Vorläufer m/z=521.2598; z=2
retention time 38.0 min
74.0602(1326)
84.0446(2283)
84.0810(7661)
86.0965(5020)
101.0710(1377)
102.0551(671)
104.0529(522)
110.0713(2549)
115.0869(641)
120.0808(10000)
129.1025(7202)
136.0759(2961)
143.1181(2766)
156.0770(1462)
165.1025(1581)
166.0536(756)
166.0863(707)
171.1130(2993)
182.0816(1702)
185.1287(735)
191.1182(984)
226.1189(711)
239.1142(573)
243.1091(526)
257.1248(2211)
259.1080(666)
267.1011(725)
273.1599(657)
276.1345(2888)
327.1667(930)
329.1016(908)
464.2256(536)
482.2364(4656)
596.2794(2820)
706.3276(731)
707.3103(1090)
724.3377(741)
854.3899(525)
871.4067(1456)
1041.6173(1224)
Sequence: VAFQNPQTH
Confidence in the match: confident
Calculated mass: 1040.5039 Da
Explained intensity: 55%
Backbone bonds with an ion: 6 of 8
Protein: Cytochrome b-c1 complex subunit 2, mitochondrial (UQCRC2, P22695)
Location: 164-172
Observed mass: 1040.505 Da
Peak assignments:
74.0602(1326) = imm(T)
84.0446(2283) = imm(Q-NH3)
84.0810(7661) = none
86.0965(5020) = none
101.0710(1377) = imm(Q)
102.0551(671) = none
104.0529(522) = none
110.0713(2549) = imm(H)
115.0869(641) = none
120.0808(10000) = imm(F)
129.1025(7202) = none
136.0759(2961) = none
143.1181(2766) = a2
156.0770(1462) = y1
165.1025(1581) = none
166.0536(756) = none
166.0863(707) = none
171.1130(2993) = b2
182.0816(1702) = none
185.1287(735) = none
191.1182(984) = none
226.1189(711) = internal PQ
239.1142(573) = y2-H2O
243.1091(526) = internal QN
257.1248(2211) = y2
259.1080(666) = none
267.1011(725) = none
273.1599(657) = none
276.1345(2888) = internal FQ
327.1667(930) = internal PQT
329.1016(908) = none
464.2256(536) = y4-H2O
482.2364(4656) = y4
596.2794(2820) = y5
706.3276(731) = y6-H2O
707.3103(1090) = y6-NH3
724.3377(741) = y6
854.3899(525) = none
871.4067(1456) = y7
1041.6173(1224) = none

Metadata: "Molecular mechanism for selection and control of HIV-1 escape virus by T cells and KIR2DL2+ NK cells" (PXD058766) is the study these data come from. The study's record names Homo sapiens and Human immunodeficiency virus 1. Sample details: strain: CD4.221-C*12:02; material: B lymphoblastoid cells; treatment: HIV-1 NL4-3 PolV472A infection; genotype: virus Pol V472A mutant; time: 3 days post infection; extract: HLA class I peptides (W6/32 immunoprecipitation); fraction: even fraction pool. Data were acquired on peptides that had not been treated with a protease. The mass spectrometer was Q Exactive HF.